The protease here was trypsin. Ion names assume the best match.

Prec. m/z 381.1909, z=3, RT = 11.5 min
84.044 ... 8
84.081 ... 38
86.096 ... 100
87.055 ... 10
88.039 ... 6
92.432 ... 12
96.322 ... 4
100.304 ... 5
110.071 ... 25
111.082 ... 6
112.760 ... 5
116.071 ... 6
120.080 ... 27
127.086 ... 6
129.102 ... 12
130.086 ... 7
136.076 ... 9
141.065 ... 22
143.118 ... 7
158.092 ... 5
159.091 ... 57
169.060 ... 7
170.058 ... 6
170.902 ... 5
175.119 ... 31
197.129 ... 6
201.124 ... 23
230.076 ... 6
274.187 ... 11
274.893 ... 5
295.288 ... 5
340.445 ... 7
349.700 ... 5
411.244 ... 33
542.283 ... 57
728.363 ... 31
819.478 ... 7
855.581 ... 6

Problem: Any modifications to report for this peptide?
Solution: No, none.

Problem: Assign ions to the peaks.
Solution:
175.119 → y1 +R
274.187 → y2 +V
411.244 → y3 +H
542.283 → y4 +M
728.363 → y5 +W
169.060 → b2-NH3
158.092 → a2
230.076 → int ND
86.096 → immonium L/I
87.055 → immonium N
88.039 → immonium D
110.071 → immonium H
159.091 → immonium W

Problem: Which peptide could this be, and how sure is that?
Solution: ANDLWMHVR
Reliability: 99%
Other candidates: none

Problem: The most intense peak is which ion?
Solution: What appears at m/z 86.096 is immonium L/I, namely the immonium ion of leucine or isoleucine.

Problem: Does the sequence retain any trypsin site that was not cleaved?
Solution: There are none.